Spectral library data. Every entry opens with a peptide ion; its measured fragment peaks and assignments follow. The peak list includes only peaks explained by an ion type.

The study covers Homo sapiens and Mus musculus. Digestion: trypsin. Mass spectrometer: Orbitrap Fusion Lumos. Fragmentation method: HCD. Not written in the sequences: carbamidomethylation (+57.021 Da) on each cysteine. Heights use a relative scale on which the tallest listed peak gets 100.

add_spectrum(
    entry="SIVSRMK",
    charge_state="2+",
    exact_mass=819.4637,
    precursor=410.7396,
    peakList=[
    (147.1130, 3, "y1"),
    (173.1286, 81, "a2"),
    (201.1235, 14, "b2"),
    (278.1533, 1, "y2"),
    (310.6814, 8, "y5(2+)"),
    (343.2090, 3, "int. VSR"),
    (367.2233, 3, "y6(2+)"),
    (434.2546, 2, "y3"),
    (474.2496, 2, "int. VSRM"),
    (503.2760, 1, "y4-18"),
    (504.2605, 2, "y4-17"),
    (521.2865, 29, "y4"),
    (543.3237, 2, "b5"),
    (602.3443, 5, "y5-18"),
    (603.3289, 6, "y5-17"),
    (620.3541, 100, "y5"),
    (674.3684, 1, "b6"),
    (733.4383, 1, "y6")
]
)
Est. probability: 0.99